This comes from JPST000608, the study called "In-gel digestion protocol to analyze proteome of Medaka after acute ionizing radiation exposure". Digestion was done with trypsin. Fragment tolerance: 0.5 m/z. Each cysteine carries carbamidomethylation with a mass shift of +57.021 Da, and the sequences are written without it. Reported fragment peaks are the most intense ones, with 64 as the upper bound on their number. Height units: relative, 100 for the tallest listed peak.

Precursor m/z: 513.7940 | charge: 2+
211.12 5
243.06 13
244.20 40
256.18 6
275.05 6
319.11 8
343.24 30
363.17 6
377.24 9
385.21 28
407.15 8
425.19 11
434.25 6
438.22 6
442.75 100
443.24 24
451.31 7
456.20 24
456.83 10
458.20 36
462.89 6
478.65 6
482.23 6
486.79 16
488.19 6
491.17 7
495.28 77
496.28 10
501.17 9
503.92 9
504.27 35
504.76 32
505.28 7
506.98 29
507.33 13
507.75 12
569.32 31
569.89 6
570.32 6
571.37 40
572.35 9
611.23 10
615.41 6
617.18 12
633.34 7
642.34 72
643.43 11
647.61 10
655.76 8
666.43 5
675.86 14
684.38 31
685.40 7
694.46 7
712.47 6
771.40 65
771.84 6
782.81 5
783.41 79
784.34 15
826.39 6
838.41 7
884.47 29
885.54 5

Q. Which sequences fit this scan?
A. AALEAIDVPK
Estimated confidence: confident

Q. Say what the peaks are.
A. 244.20 y2, 256.18 b3, 343.24 y3, 377.24 y7-H2O++, 385.21 b4, 438.22 b5-H2O, 442.75 y8++, 456.20 b5, 458.20 y4, 504.76 precursor-H2O++, 569.32 b6, 571.37 y5, 572.35 y5 iso1, 642.34 y6, 643.43 y6 iso1, 666.43 b7-H2O, 684.38 b7, 685.40 b7 iso1, 771.40 y7, 783.41 b8, 784.34 b8 iso1, 884.47 y8, 885.54 y8 iso1